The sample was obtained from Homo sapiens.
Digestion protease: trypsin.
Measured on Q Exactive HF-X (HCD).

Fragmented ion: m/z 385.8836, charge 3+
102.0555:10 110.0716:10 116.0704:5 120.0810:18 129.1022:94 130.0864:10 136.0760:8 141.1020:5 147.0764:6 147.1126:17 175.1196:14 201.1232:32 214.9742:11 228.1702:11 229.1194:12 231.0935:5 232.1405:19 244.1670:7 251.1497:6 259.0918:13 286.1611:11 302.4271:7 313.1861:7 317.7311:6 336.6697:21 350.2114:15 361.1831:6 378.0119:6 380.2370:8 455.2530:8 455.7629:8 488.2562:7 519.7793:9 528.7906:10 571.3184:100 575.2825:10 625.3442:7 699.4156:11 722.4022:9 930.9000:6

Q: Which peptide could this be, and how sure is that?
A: VEEVKPLEGR
Confidence in the match: almost certain, 99%
Next best: -

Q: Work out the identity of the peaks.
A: 102.0555 [Imm-E] | 175.1196 [y1] | 201.1232 [a2] | 228.1702 [internal VK] | 229.1194 [b2] | 232.1405 [y2] | 259.0918 [internal EE] | 286.1611 [y5++] | 350.2114 [y6++] | 361.1831 [y3] | 455.2530 [y8-H2O++] | 519.7793 [y9-H2O++] | 528.7906 [y9++] | 571.3184 [y5] | 699.4156 [y6]

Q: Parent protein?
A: Neural cell adhesion molecule L1-like protein (CHL1, O00533), residues 460 to 469.